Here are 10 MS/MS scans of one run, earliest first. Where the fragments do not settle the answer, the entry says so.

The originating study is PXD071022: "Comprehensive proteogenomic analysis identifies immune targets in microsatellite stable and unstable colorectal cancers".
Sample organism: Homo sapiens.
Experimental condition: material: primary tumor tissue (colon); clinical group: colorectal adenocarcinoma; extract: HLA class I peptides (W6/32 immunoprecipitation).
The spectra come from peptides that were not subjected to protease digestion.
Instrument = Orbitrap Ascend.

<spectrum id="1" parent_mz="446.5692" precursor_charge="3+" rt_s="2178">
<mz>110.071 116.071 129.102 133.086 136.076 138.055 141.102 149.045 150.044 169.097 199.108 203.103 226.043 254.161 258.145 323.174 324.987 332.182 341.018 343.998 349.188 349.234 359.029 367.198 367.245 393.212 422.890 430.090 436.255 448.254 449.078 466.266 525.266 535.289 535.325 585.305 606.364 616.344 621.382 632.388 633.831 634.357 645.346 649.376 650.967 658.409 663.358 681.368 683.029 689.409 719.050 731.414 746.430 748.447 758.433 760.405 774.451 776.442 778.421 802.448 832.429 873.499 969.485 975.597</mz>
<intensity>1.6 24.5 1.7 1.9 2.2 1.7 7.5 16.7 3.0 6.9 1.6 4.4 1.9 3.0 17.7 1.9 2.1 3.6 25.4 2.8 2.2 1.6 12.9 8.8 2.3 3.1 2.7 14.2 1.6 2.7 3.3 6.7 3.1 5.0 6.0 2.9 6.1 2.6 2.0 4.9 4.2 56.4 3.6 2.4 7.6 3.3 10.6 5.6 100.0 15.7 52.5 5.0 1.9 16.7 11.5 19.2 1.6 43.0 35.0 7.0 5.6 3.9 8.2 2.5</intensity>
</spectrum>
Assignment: unknown

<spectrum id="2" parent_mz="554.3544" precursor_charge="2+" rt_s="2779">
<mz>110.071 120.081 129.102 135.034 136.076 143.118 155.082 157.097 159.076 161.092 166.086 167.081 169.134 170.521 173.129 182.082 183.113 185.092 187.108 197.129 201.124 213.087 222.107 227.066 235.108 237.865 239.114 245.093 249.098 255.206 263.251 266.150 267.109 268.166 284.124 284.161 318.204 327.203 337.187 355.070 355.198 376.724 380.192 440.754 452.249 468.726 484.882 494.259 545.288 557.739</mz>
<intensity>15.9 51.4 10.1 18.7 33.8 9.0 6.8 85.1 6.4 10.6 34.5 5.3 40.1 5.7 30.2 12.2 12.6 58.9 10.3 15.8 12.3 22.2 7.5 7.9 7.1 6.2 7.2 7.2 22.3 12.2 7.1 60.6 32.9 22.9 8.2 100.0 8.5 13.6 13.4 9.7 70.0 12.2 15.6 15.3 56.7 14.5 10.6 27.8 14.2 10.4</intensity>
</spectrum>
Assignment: no confident match

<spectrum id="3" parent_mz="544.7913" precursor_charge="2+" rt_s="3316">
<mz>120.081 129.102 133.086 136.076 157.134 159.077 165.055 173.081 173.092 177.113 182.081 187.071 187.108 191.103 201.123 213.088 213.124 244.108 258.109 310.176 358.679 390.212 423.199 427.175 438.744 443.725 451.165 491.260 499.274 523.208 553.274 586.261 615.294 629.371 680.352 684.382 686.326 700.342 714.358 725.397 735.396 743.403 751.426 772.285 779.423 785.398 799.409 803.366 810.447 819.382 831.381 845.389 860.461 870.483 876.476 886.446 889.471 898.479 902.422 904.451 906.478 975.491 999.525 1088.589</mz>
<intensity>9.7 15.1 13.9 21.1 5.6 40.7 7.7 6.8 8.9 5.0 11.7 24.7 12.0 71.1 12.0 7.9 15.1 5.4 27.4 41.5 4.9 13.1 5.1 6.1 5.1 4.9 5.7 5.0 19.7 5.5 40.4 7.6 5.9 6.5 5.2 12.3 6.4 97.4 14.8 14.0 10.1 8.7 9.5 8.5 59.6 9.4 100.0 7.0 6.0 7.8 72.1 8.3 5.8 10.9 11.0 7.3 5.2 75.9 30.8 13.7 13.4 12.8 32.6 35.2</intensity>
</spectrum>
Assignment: IAKGWQDVTA
Confidence in the match: 0.98
Precursor error: +1.7 ppm | Bond coverage: 6 of 9 | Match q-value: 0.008 | Organism: Homo sapiens
Fragment annotation: 799.409 is b7 | 898.479 is b8 | 191.103 is y2 | 999.525 is b9 | 904.451 is y8 | 975.491 is y9 | 684.382 is b6 | 870.483 is a8 | 173.092 is y2-H2O | 886.446 is y8-H2O | 157.134 is a2 | 491.260 is b9-H2O++ | 443.725 is y8-H2O++
Another precursor seems to contribute: DAAMFYTNR (2+), giving 187.071 is b2 | 258.109 is b3 | 390.212 is y3 | 553.274 is y4 | 700.342 is y5 | 831.381 is y6 | 902.422 is y7

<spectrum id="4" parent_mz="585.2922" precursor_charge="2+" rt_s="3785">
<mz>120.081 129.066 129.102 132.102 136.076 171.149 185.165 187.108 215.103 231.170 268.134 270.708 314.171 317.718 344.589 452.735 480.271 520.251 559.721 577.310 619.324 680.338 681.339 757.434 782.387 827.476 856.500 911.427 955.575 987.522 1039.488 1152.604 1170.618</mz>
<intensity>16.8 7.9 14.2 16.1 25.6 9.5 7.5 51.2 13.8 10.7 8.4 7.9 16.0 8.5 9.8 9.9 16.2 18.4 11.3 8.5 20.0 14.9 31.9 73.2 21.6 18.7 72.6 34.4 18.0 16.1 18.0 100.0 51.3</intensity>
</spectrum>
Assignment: no reliable match

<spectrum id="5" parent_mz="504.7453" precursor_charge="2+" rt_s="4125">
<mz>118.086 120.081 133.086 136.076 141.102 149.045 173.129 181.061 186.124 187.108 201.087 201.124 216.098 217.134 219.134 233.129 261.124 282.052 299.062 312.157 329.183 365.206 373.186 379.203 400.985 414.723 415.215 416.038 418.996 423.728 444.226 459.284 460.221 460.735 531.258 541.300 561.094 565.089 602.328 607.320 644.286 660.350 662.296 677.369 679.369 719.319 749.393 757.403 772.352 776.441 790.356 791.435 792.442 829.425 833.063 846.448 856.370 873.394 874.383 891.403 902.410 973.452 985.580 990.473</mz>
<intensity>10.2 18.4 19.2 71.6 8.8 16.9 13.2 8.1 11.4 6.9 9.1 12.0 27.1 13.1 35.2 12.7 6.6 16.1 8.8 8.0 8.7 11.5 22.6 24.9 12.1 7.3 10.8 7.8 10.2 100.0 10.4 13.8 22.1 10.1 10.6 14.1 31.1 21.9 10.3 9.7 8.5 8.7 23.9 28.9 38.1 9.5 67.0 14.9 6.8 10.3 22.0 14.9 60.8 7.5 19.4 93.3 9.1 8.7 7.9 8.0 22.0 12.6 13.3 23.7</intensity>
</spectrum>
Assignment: APFQSMQTV
Confidence in the match: 0.90
Precursor error: +1.4 ppm | Bond coverage: 5 of 8 | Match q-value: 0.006 | Organism: Homo sapiens
Fragment annotation: 219.134 is y2 | 662.296 is b6 | 460.221 is y4-H2O | 790.356 is b7 | 120.081 is immonium F | 201.124 is y2-H2O | 531.258 is b5 | 444.226 is b4 | 118.086 is y1 | 141.102 is a2 | 329.183 is y3-H2O | 873.394 is b8-H2O | 644.286 is b6-H2O | 891.403 is b8 | 874.383 is b8-NH3 | 772.352 is b7-H2O

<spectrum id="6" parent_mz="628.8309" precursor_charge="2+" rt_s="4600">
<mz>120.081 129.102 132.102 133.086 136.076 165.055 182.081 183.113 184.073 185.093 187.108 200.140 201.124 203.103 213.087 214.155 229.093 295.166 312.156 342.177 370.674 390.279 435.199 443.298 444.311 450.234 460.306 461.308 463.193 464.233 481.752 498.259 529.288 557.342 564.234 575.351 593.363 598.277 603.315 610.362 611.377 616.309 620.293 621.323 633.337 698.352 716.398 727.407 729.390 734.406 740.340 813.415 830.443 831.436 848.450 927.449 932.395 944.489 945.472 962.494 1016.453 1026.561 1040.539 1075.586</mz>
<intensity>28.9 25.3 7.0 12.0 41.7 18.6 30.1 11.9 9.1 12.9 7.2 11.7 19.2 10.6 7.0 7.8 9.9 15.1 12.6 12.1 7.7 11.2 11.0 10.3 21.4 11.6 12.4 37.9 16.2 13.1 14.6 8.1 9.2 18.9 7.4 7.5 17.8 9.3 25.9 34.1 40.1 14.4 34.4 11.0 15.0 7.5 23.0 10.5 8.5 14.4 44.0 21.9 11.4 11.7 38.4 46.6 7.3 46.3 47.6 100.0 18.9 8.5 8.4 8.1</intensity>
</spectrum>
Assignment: ETVKYLNNLY
Confidence in the match: 0.98
Precursor error: +1.9 ppm | Bond coverage: 6 of 9 | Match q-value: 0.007 | Organism: Homo sapiens
Fragment annotation: 962.494 is b8 | 945.472 is b8-NH3 | 944.489 is b8-H2O | 136.076 is immonium Y | 848.450 is b7 | 182.081 is y1 | 603.315 is b5-H2O | 716.398 is b6-H2O | 201.124 is TV internal | 295.166 is y2 | 481.752 is b8++ | 734.406 is b6 | 312.156 is b3-H2O | 342.177 is LNN internal | 183.113 is TV-H2O internal | 830.443 is b7-H2O | 621.323 is b5 | 203.103 is a2 | 229.093 is NN internal | 529.288 is b9-H2O++ | 1026.561 is y8 | 1075.586 is b9 | 213.087 is b2-H2O

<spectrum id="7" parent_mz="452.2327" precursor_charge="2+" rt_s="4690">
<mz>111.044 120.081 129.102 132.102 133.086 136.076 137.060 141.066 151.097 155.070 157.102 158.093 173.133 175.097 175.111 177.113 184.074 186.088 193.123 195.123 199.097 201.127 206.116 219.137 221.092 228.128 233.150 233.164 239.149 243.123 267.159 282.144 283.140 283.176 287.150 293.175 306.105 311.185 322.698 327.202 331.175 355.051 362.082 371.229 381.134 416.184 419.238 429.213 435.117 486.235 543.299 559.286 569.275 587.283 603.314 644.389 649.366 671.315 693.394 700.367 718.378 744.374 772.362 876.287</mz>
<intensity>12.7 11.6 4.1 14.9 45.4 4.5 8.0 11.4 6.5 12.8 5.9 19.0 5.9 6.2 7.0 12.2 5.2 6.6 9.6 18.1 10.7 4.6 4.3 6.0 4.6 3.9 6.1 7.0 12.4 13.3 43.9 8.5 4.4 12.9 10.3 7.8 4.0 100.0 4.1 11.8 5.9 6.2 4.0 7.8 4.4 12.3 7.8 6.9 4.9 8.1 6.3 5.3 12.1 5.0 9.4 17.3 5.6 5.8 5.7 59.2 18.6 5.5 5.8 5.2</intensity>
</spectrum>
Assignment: NAPPSFGTL
Confidence in the match: 0.50
Fragment annotation: 700.367 is y7-H2O | 158.093 is a2 | 718.378 is y7 | 132.102 is y1 | 120.081 is immonium F | 603.314 is y6-H2O | 282.144 is PPS internal | 486.235 is PPSFG internal | 429.213 is PPSF internal | 186.088 is b2 | 233.150 is y2 | 671.315 is b7 | 772.362 is b8 | 587.283 is PPSFGT internal | 283.140 is b3

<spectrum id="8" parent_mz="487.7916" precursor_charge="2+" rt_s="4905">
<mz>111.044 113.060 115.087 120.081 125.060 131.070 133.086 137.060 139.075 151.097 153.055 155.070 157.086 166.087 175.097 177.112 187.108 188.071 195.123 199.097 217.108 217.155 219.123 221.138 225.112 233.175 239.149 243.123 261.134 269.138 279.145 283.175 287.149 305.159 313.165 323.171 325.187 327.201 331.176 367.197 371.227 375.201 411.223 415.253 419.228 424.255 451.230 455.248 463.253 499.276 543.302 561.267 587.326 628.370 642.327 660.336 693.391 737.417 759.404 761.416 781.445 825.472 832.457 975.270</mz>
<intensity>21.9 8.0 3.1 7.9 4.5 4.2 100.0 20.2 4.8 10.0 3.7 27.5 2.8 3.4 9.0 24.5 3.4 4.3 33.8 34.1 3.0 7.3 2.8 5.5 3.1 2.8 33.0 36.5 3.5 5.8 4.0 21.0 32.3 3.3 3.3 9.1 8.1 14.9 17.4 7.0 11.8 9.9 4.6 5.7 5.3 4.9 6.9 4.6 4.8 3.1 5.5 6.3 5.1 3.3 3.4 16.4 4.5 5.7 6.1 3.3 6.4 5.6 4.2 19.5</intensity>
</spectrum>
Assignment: no reliable match

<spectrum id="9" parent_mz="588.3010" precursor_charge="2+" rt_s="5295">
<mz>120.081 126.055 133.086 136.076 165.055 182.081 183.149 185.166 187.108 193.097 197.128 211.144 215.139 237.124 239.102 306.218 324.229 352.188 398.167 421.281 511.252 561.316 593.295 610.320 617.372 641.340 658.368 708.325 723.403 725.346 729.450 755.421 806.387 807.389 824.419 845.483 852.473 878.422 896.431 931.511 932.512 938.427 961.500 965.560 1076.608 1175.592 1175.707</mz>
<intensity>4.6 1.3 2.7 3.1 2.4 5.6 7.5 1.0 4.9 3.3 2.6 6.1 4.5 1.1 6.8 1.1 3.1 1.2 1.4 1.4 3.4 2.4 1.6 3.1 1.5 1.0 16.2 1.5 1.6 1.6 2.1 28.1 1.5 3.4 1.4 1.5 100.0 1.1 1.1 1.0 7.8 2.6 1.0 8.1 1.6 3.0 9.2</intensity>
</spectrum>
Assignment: unidentified

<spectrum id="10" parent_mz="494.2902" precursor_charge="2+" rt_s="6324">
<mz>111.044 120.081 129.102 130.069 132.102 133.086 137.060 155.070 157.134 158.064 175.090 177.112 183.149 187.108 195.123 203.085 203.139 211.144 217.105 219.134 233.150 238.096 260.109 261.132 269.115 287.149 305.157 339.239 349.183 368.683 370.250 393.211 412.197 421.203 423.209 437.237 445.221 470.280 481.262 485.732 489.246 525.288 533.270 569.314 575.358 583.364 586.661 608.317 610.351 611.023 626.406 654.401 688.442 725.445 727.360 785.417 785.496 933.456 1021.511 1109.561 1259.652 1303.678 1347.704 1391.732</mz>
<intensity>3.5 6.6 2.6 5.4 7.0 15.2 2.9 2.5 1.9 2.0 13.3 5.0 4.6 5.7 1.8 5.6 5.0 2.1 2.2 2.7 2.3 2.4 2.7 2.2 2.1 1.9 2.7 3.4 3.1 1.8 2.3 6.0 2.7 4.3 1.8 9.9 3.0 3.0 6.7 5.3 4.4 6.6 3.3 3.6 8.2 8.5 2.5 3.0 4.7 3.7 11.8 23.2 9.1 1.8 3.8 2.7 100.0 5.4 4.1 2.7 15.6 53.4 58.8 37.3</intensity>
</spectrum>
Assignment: MAPLKMLAL
Confidence in the match: 0.80
Fragment annotation: 785.496 is y7 | 654.401 is PLKMLA internal | 175.090 is a2 | 688.442 is y6 | 583.364 is PLKML internal | 575.358 is y5 | 132.102 is y1 | 203.085 is b2 | 203.139 is y2 | 339.239 is PLK internal | 470.280 is PLKM internal